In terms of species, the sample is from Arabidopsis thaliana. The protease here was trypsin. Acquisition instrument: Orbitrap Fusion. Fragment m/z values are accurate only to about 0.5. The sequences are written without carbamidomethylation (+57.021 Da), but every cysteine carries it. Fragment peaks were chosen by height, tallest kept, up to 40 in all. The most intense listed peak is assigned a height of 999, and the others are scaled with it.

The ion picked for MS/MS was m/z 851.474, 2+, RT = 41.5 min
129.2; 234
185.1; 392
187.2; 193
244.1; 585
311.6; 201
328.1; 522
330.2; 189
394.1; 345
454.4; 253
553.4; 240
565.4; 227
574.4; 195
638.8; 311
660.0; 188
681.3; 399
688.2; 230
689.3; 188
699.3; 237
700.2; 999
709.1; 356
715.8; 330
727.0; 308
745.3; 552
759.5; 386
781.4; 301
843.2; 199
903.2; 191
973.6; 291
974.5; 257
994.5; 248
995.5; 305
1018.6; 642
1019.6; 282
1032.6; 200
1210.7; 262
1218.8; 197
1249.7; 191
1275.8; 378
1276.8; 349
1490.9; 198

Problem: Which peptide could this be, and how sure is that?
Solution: VIDVGTVDASKYPLPK (confident, 99%)

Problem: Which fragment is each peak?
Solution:
| m/z | ion |
|---|---|
| 129.2 | y1-H2O |
| 185.1 | a2 |
| 244.1 | y2 |
| 328.1 | b3 |
| 454.4 | y4 |
| 638.8 | y12²⁺ |
| 688.2 | y13²⁺ |
| 745.3 | y6 |
| 781.4 | b8-H2O |
| 1018.6 | y9 |
| 1019.6 | y9+i |
| 1218.8 | y11 |
| 1275.8 | y12 |
| 1276.8 | y12+i |

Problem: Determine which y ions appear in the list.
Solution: y2, y4, y6, y9, y11, y12 and y13.

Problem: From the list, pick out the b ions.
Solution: b3.

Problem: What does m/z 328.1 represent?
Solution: The peak at m/z 328.1 belongs to b3, i.e. the first 3 residues (VID), charge 1+.